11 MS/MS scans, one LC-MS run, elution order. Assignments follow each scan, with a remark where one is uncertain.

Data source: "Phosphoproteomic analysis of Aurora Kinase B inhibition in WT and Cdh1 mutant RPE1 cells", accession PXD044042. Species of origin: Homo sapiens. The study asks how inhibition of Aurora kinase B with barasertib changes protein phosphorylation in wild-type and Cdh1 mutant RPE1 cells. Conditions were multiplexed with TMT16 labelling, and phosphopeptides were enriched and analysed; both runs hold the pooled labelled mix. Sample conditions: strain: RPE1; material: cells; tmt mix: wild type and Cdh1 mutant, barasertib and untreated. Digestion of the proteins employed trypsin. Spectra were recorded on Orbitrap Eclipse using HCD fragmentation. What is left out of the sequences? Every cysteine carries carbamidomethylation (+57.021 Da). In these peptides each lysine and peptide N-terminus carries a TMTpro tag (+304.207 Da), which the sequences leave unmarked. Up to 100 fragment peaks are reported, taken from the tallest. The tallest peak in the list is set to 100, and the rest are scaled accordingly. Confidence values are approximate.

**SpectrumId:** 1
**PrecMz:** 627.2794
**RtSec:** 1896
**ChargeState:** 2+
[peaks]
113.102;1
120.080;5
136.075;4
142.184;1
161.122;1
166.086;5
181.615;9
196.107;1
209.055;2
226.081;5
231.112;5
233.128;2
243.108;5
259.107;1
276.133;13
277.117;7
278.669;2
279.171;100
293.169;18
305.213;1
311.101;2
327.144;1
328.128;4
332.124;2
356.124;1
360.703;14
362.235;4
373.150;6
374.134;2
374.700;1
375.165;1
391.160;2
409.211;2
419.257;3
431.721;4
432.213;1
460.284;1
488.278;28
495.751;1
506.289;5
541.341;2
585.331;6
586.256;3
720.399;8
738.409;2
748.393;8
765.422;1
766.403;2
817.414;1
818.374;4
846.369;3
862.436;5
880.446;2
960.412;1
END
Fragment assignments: imm(F) at 120.080, imm(Y) at 136.075, y(1) at 166.086, y(2)-H2O at 276.133, y(2)-NH3 at 277.117, intact tag at 305.213, b(1) at 362.235, int(PYN) at 375.165, y(3)-NH3 at 391.160, b(2) at 419.257, b(3)-H3PO4 at 488.278, b(4)-H3PO4 at 585.331, b(3) at 586.256, b(5)-H3PO4 at 748.393, a(5) at 818.374, b(5) at 846.369, b(6)-H3PO4 at 862.436, b(6) at 960.412
Candidates, best first: {"GGS[+79.9663]PYNQF": "99%"}
Formula: C47[13C]7H78N11[15N]2O19P; Bonds covered: 6 of 7; Termini: one end was not made by the enzyme

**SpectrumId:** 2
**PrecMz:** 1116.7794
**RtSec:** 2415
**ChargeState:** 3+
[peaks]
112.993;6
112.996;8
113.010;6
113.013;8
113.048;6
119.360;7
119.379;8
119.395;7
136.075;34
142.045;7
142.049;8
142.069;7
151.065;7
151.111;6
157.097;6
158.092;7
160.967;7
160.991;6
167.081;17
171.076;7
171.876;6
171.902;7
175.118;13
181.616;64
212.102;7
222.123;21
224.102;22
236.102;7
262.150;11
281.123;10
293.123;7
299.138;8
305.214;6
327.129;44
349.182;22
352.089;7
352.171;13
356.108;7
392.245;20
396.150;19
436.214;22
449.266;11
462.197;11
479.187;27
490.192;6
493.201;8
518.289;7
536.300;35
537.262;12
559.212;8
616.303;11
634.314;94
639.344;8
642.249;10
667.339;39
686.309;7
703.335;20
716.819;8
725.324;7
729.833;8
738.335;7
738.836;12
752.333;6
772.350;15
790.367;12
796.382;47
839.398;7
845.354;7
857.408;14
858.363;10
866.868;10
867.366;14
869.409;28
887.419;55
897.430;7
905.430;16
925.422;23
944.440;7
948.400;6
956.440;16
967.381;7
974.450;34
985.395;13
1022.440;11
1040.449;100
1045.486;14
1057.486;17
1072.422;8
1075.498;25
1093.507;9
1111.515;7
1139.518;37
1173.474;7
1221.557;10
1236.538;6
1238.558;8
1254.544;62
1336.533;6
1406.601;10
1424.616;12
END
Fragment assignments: imm(Y) at 136.075, y(1)-NH3 at 158.092, y(1) at 175.118, int(PGG) at 212.102, y(2) at 262.150, intact tag at 305.214, int(PGGD) at 327.129, y(3) at 349.182, int(PSS[+79.9663]) at 352.089, y(7)-H3PO4++ at 352.171, b(1) at 392.245, y(4) at 436.214, b(2) at 449.266, int(PGGDY) at 490.192, y(9)++ at 493.201, b(3)-H2O at 518.289, b(3) at 536.300, y(5) at 537.262, y(6)-H2O at 616.303, y(6) at 634.314, a(4) at 639.344, b(4) at 667.339, y(7)-H3PO4 at 703.335, y(8)-H3PO4 at 790.367, b(5) at 796.382, y(9)-H3PO4 at 887.419, a(6) at 897.430, b(6) at 925.422, y(9)-H2O at 967.381, y(10)-H3PO4 at 974.450, y(9) at 985.395, b(7)-H2O at 1022.440, b(7) at 1040.449, y(10) at 1072.422, y(11)-H3PO4 at 1075.498, a(8) at 1111.515, b(8) at 1139.518, y(11) at 1173.474, b(9)-H2O at 1236.538, y(12)-H3PO4 at 1238.558, b(9) at 1254.544, y(12) at 1336.533, b(11)-H3PO4 at 1424.616
Candidates, best first: {"SGSMEEDVDTS[+79.9663]PGGDYYTSPSS[+79.9663]PTSSSR as its M+1 isotope": "90%", "SGSMEEDVDT[+79.9663]SPGGDYYTSPSS[+79.9663]PTSSSR as its M+1 isotope": "5%"}
The doubt is over which residue is modified.
Formula: C124[13C]7H202N32[15N]2O62P2S; Bonds covered: 19 of 27

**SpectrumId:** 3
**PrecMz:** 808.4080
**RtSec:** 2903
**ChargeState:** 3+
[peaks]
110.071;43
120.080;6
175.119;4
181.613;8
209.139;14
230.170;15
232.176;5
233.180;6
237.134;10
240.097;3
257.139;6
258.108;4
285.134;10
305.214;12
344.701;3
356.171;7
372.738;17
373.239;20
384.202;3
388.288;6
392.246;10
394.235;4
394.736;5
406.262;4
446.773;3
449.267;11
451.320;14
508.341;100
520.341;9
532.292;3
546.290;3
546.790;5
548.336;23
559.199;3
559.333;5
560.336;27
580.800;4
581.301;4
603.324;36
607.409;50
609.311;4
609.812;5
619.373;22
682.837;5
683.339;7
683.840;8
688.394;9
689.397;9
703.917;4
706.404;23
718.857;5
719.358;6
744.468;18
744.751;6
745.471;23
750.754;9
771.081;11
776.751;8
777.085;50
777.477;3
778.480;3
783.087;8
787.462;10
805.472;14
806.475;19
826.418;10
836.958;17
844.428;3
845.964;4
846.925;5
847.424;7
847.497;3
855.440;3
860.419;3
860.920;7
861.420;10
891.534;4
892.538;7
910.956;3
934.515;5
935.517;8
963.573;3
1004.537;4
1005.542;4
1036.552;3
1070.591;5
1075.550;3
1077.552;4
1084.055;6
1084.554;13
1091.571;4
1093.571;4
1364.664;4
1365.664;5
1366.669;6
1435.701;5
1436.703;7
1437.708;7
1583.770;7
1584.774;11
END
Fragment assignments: imm(H) at 110.071, imm(F) at 120.080, int(GEA-H2O) at 240.097, int(GEA) at 258.108, intact tag at 305.214, int(AFH) at 356.171, y(4)++ at 372.738, int(FHV) at 384.202, b(1) at 392.246, b(2) at 449.267, y(1) at 451.320, y(2) at 508.341, a(3) at 520.341, b(3) at 548.336, y(3) at 607.409, b(4) at 619.373, b(5)-H2O at 688.394, b(5) at 706.404, y(4) at 744.468, a(6) at 777.477, b(6)-H2O at 787.462, b(6) at 805.472, y(5) at 891.534, b(7) at 934.515
Candidates, best first: {"SGVASVES[+79.9663]SSGEAFHVGK": "40%", "SGVASVESS[+79.9663]SGEAFHVGK": "30%", "SGVASVESSS[+79.9663]GEAFHVGK": "25%"}
The doubt is over which residue is modified.

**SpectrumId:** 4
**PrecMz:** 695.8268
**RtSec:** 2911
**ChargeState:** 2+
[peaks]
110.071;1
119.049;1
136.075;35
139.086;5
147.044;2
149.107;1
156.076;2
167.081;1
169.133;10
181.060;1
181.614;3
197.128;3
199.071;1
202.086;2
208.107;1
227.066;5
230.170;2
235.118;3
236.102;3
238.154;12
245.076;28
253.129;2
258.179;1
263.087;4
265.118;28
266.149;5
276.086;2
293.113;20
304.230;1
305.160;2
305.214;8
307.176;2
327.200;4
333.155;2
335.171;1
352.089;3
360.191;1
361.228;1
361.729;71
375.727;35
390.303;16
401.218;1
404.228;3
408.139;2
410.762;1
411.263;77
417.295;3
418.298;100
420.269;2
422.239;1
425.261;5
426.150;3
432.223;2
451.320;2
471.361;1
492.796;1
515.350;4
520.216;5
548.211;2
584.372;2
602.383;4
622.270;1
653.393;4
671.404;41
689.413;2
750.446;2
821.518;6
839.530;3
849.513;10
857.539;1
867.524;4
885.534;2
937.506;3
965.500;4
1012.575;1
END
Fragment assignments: imm(Y) at 136.075, y(2)-H2O at 245.076, y(2) at 263.087, intact tag at 305.214, int(PSS[+79.9663]) at 352.089, int(PVY) at 360.191, a(1) at 390.303, y(3)-H2O at 408.139, b(1) at 418.298, y(3) at 426.150, b(2) at 515.350, int(PSS[+79.9663]PV) at 548.211, b(3)-H2O at 584.372, b(3) at 602.383, y(5) at 622.270, b(4)-H3PO4 at 671.404, b(6)-H3PO4 at 867.524, a(6) at 937.506, b(6) at 965.500
Candidates, best first: {"LPSS[+79.9663]PVYED": "99%"}
Formula: C53[13C]7H93N10[15N]2O23P; Bonds covered: 6 of 8; Termini: one end was not made by the enzyme

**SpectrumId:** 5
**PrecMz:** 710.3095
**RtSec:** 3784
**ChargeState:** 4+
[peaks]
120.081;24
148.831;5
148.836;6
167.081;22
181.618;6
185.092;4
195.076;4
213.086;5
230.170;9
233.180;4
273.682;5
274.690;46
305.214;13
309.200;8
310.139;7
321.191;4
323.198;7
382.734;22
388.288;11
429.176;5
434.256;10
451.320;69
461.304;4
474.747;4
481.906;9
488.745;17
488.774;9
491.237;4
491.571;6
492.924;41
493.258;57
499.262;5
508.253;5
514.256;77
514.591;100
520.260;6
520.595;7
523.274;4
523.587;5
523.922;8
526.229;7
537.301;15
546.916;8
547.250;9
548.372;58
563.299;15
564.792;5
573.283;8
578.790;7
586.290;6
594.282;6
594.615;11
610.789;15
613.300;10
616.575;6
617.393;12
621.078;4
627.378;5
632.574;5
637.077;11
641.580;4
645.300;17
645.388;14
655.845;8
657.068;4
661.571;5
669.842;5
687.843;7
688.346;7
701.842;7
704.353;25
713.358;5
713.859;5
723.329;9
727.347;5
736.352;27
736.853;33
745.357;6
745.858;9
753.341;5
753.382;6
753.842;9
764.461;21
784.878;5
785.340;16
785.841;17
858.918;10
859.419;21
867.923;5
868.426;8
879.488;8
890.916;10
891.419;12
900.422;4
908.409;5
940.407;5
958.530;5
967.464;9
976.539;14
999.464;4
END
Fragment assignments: imm(F) at 120.081, y(2)++ at 274.690, intact tag at 305.214, y(3)-H3PO4++ at 309.200, int(PPD) at 310.139, y(4)-H3PO4++ at 382.734, b(1) at 434.256, y(1) at 451.320, b(5)++ at 488.745, y(6)-H3PO4++ at 488.774, y(7)-H3PO4++ at 537.301, y(2) at 548.372, b(2) at 563.299, y(7)++ at 586.290, b(7)++ at 610.789, y(3)-H3PO4 at 617.393, b(8)-H3PO4++ at 645.300, b(9)-H3PO4++ at 701.842, b(3) at 723.329, y(4)-H3PO4 at 764.461, b(10)-H3PO4++ at 785.340, b(10)-H3PO4++ iso1 at 785.841, y(5)-H3PO4 at 879.488, y(6)-H3PO4 at 976.539
Candidates, best first: {"EECPRPM[+15.9949]S[+79.9663]IS[+79.9663]PPDFS[+79.9663]PK": "99%"}
Formula: C101[13C]14H185N24[15N]4O44P3S2; Bonds covered: 8 of 16

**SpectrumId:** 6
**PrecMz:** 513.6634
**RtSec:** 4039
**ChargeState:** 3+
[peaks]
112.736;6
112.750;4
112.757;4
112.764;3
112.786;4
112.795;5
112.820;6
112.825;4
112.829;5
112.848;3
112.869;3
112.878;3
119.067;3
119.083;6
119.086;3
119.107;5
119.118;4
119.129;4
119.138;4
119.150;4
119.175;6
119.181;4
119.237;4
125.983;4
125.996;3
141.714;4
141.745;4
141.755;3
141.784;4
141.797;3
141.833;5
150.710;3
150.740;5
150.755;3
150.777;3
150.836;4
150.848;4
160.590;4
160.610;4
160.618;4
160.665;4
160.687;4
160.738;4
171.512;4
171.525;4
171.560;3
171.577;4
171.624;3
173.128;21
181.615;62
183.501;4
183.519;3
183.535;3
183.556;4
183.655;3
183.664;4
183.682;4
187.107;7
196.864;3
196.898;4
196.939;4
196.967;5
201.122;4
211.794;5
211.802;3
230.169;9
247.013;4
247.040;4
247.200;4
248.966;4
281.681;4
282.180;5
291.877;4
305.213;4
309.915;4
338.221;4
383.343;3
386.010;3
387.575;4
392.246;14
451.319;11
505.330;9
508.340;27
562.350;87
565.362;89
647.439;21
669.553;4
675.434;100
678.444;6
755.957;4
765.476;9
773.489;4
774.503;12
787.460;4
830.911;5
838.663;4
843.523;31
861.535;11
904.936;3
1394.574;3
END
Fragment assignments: int(SL-CO) at 173.128, int(VS) at 187.107, int(SL) at 201.122, intact tag at 305.213, b(1) at 392.246, y(1) at 451.319, b(2) at 505.330, y(2) at 508.340, b(3) at 562.350, y(3) at 565.362, a(4) at 647.439, b(4) at 675.434, y(4) at 678.444, y(5) at 765.476, b(5) at 774.503, b(6)-H2O at 843.523, b(6) at 861.535
Candidates, best first: {"SLGLVSLGGK": "99%"}
Formula: C57[13C]14H125N13[15N]4O19; Bonds covered: 9 of 9; Termini: one end was not made by the enzyme

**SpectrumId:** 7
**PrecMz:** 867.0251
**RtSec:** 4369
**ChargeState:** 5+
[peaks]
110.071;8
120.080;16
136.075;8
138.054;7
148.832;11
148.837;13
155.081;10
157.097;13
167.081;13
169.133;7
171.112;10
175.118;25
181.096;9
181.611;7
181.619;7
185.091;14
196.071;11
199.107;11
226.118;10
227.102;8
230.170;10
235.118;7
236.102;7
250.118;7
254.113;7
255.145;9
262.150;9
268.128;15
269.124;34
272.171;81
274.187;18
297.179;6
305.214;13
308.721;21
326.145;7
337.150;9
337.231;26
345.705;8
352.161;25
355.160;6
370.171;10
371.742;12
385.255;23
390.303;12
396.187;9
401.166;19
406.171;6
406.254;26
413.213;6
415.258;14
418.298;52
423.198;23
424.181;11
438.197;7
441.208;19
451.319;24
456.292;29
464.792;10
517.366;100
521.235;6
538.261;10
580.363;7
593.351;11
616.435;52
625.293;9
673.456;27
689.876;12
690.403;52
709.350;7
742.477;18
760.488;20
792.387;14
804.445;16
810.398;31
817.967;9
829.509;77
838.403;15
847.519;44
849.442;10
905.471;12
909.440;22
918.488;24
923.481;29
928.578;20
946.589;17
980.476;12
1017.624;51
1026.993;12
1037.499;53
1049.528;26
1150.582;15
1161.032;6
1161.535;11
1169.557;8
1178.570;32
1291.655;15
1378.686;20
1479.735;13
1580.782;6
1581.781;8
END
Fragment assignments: imm(H) at 110.071, int(PG) at 155.081, int(VG) at 157.097, int(PS-H2O) at 167.081, int(VA) at 171.112, y(1) at 175.118, int(PT-H2O) at 181.096, int(PS) at 185.091, int(PT) at 199.107, int(APG) at 226.118, int(PH) at 235.118, y(2)-NH3 at 255.145, int(PGN) at 269.124, y(2) at 272.171, y(5)++ at 297.179, intact tag at 305.214, int(NNP) at 326.145, y(6)++ at 345.705, int(PGNT) at 370.171, y(3) at 385.255, a(1) at 390.303, int(PTSD) at 401.166, b(1) at 418.298, int(PGNTA) at 441.208, y(4) at 456.292, b(2) at 517.366, int(PGNTAP) at 538.261, y(5) at 593.351, b(3) at 616.435, b(4) at 673.456, y(6) at 690.403, b(5)-H2O at 742.477, b(5) at 760.488, y(7) at 804.445, b(6)-H2O at 829.509, b(6) at 847.519, y(8) at 918.488, b(7)-H2O at 928.578, b(7) at 946.589, b(8) at 1017.624, y(9) at 1049.528, y(34)+++ at 1161.535, y(10) at 1178.570, y(11) at 1291.655, y(12) at 1378.686, y(13) at 1479.735, y(14) at 1580.782, y(14) iso1 at 1581.781
Candidates, best first: {"IVVGSSVAPGNTAPS[+79.9663]PSSPTSPTSDATTSLEMNNPHAIPR as its M+2 isotope": "25%", "IVVGSSVAPGNTAPSPSS[+79.9663]PTSPTSDATTSLEMNNPHAIPR as its M+2 isotope": "20%", "IVVGSSVAPGNTAPSPSSPTS[+79.9663]PTSDATTSLEMNNPHAIPR as its M+2 isotope": "20%", "IVVGSSVAPGNT[+79.9663]APSPSSPTSPTSDATTSLEMNNPHAIPR as its M+2 isotope": "5%"}
The doubt is over which residue is modified.

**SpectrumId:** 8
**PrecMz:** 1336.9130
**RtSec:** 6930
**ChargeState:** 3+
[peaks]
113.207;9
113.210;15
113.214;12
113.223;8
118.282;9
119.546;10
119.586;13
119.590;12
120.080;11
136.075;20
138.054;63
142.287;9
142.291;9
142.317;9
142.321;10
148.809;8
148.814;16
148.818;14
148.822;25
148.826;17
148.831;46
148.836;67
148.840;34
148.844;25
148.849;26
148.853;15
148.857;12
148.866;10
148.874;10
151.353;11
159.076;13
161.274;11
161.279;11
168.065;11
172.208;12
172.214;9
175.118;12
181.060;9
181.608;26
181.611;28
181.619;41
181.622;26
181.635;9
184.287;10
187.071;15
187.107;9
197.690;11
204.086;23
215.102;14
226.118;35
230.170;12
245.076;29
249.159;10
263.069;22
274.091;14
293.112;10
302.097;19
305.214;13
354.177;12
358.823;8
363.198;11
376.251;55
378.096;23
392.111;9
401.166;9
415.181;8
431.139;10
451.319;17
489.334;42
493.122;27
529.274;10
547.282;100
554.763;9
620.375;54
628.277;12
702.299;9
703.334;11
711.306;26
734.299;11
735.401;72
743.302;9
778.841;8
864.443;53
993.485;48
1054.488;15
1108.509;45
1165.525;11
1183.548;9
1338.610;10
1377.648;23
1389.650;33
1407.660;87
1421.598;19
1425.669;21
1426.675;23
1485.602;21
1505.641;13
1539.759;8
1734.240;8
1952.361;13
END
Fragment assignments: imm(F) at 120.080, imm(Y) at 136.075, y(1) at 175.118, int(DAD) at 302.097, intact tag at 305.214, int(PQQ) at 354.177, y(3) at 363.198, b(1) at 376.251, int(DM[+15.9949]D) at 378.096, int(EDM[+15.9949]) at 392.111, int(VDAD) at 401.166, int(DADE) at 431.139, b(2) at 489.334, int(DM[+15.9949]DD) at 493.122, y(5)-H2O at 529.274, y(5) at 547.282, b(3) at 620.375, y(7)-H3PO4 at 703.334, b(4) at 735.401, b(5) at 864.443, b(6) at 993.485, y(10)-H3PO4 at 1054.488, b(7) at 1108.509, y(13)-H3PO4 at 1407.660, b(10)-CH4SO at 1421.598, b(10) at 1485.602, y(13) at 1505.641
Candidates, best first: {"ALMDEEDM[+15.9949]DDVVDADEYLIPQQGFFSS[+79.9663]PSTSR as its M+1 isotope": "70%", "ALMDEEDM[+15.9949]DDVVDADEYLIPQQGFFS[+79.9663]SPSTSR as its M+1 isotope": "15%"}
The doubt is over which residue is modified.

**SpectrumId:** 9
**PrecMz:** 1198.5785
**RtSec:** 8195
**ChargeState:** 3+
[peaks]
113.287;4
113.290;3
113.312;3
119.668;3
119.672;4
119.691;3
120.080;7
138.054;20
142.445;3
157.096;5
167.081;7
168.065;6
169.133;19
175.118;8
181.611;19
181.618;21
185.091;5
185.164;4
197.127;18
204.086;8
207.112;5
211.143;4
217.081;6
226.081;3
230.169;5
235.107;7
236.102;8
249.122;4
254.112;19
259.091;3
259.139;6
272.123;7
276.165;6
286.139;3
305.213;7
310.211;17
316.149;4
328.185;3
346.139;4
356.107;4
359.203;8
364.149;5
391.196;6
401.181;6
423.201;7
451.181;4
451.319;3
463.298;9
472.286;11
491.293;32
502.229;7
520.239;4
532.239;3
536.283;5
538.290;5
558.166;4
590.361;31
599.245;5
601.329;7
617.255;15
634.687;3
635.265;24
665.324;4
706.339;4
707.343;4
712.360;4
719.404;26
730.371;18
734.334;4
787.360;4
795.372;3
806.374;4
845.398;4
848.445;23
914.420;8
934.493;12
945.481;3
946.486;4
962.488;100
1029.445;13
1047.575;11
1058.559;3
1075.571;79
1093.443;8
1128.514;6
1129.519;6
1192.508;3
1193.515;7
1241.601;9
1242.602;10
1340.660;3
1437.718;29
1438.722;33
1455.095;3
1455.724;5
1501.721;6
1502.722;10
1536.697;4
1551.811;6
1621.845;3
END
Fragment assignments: imm(F) at 120.080, y(1) at 175.118, int(PSS-H2O) at 254.112, y(2)-NH3 at 259.139, int(PSS) at 272.123, y(2) at 276.165, int(DVA) at 286.139, intact tag at 305.213, int(LPV) at 310.211, int(TDV) at 316.149, int(LVD) at 328.185, int(FTD-H2O) at 346.139, y(3)-CH4SO at 359.203, int(FTD) at 364.149, y(3) at 423.201, int(SFTD) at 451.181, a(1) at 463.298, y(4)-CH4SO at 472.286, b(1) at 491.293, int(PSSFT) at 520.239, y(4) at 536.283, b(2) at 590.361, y(5)-CH4SO at 601.329, int(PSSFTD) at 635.265, y(5) at 665.324, b(3) at 719.404, y(6)-CH4SO at 730.371, y(7)-CH4SO at 845.398, b(4) at 848.445, a(5) at 934.493, b(5) at 962.488, a(6) at 1047.575, b(6) at 1075.571, y(9)-H3PO4 at 1093.443, y(10)-H3PO4 at 1192.508, y(10)-H3PO4 iso1 at 1193.515, y(13)-H3PO4 at 1501.721, y(13)-H3PO4 iso1 at 1502.722
Candidates, best first: {"WVEENIPSSFTDVALPVLVDS[+79.9663]DEEIM[+15.9949]TR as its M+2 isotope": "95%"}
Formula: C149[13C]7H245N34[15N]2O56PS; Bonds covered: 11 of 27

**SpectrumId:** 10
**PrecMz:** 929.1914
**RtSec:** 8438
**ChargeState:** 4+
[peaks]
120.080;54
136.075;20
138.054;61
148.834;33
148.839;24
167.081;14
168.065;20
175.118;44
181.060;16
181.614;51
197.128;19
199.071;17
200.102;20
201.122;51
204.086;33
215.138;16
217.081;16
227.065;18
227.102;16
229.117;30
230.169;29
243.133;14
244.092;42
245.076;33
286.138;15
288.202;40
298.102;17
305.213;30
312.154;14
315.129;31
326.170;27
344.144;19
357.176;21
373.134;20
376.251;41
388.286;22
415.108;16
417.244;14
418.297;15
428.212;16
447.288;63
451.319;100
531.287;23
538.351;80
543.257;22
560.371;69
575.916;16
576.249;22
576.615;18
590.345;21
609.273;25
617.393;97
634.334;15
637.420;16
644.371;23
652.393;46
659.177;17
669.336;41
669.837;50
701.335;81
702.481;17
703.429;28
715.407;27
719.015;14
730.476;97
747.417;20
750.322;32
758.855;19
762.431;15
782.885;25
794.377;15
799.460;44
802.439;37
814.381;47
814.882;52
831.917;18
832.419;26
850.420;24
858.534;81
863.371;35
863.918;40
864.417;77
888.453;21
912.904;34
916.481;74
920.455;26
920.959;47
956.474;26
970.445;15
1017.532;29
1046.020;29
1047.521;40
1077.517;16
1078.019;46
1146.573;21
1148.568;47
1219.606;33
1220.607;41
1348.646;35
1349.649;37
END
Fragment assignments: imm(F) at 120.080, y(1) at 175.118, y(2) at 288.202, intact tag at 305.213, int(AQD) at 315.129, int(PEV) at 326.170, int(QDI) at 357.176, y(3) at 417.244, int(IAQD) at 428.212, y(4) at 531.287, b(11)+++ at 575.916, b(11)+++ iso1 at 576.249, y(5) at 644.371, b(9)-H3PO4++ at 701.335, y(6) at 715.407, b(9)++ at 750.322, y(7) at 802.439, b(11)-H3PO4++ at 814.381, b(11)-H3PO4++ iso1 at 814.882, b(11)++ at 863.371, b(12)-H3PO4++ at 863.918, b(12)-H3PO4++ iso1 at 864.417, b(12)++ at 912.904, y(8) at 916.481, b(13)-H3PO4++ at 920.455, b(13)-H3PO4++ iso1 at 920.959, y(9) at 1047.521, b(16)-H3PO4++ at 1077.517, b(16)-H3PO4++ iso1 at 1078.019, y(10) at 1148.568, y(11) at 1219.606, y(11) iso1 at 1220.607, y(12) at 1348.646, y(12) iso1 at 1349.649
Candidates, best first: {"S[+79.9663]FNNHRPM[+15.9949]DPEVIAQDIEATMNSALNELR as its M+1 isotope": "99%"}
Formula: C147[13C]7H248N43[15N]2O55PS2; Bonds covered: 15 of 28

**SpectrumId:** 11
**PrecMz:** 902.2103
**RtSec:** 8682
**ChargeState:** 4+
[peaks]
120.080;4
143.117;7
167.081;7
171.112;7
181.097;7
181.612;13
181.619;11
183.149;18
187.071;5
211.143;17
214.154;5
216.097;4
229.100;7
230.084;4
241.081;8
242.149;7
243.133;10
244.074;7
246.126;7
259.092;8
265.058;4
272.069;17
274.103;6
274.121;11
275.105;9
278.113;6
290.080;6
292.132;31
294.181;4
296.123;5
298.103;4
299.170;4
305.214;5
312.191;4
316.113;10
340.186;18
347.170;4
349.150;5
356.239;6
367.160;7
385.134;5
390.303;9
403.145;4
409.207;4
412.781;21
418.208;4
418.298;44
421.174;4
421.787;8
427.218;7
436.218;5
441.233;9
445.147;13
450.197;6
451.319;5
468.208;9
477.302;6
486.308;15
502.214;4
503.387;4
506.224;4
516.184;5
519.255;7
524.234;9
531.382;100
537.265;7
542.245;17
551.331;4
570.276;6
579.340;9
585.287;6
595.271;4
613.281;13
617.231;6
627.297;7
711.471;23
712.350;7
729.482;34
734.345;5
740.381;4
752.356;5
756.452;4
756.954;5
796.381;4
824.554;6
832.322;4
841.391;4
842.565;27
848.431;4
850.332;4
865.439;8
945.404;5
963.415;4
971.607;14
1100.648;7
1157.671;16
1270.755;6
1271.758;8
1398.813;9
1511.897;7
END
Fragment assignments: int(SDA) at 274.103, y(2)-H2O at 274.121, y(2) at 292.132, int(IPT-H2O) at 294.181, int(EEG-H2O) at 298.103, int(GLQ) at 299.170, intact tag at 305.214, int(IPT) at 312.191, int(EEG) at 316.113, int(PLE) at 340.186, a(1) at 390.303, int(ESDA) at 403.145, b(1) at 418.298, y(3) at 421.174, int(PLES) at 427.218, int(PTLE) at 441.233, a(2) at 503.387, b(2) at 531.382, int(PLESD) at 542.245, int(PTLEE) at 570.276, int(PLESDA) at 613.281, int(PTLEEG) at 627.297, b(4)-H2O at 711.471, b(4) at 729.482, b(5)-H2O at 824.554, b(5) at 842.565, b(6) at 971.607, b(7) at 1100.648, b(8) at 1157.671, b(9) at 1270.755, b(9) iso1 at 1271.758, b(10) at 1398.813, b(11) at 1511.897
Candidates, best first: {"IIPTLEEGLQLPS[+79.9663]PTATSQLPLESDAVECL": "45%", "IIPTLEEGLQLPSPTATSQLPLES[+79.9663]DAVECL": "20%", "IIPTLEEGLQLPSPTATS[+79.9663]QLPLESDAVECL": "10%", "IIPTLEEGLQLPSPTAT[+79.9663]SQLPLESDAVECL": "5%"}
The doubt is over which residue is modified.